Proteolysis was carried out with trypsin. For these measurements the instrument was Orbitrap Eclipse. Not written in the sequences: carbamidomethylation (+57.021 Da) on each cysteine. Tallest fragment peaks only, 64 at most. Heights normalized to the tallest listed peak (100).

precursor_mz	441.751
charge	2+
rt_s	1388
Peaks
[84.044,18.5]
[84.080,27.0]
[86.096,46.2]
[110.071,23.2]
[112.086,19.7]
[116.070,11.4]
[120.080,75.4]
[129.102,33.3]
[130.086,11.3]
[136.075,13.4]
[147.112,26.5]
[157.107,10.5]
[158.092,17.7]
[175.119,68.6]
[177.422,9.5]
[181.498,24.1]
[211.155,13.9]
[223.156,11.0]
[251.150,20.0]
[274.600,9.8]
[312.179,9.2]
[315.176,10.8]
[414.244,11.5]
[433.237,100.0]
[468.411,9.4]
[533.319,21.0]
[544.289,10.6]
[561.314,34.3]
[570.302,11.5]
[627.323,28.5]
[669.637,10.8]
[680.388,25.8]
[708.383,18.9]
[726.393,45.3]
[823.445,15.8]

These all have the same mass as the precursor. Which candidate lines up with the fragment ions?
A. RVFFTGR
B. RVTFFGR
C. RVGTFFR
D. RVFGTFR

Answer: C
Compare the matched b and y ions: 4 for A, 4 for B, 7 for C and 5 for D.

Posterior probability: 99%
Labelled peaks: immonium R-17 at 112.086, immonium F at 120.080, y1-18 at 157.107, y1-17 at 158.092, y1 at 175.119, b4 at 414.244, precursor-17^2 at 433.237, a5 at 533.319, b5-17 at 544.289, b5 at 561.314, y4 at 570.302, y5 at 627.323, a6 at 680.388, b6 at 708.383, y6 at 726.393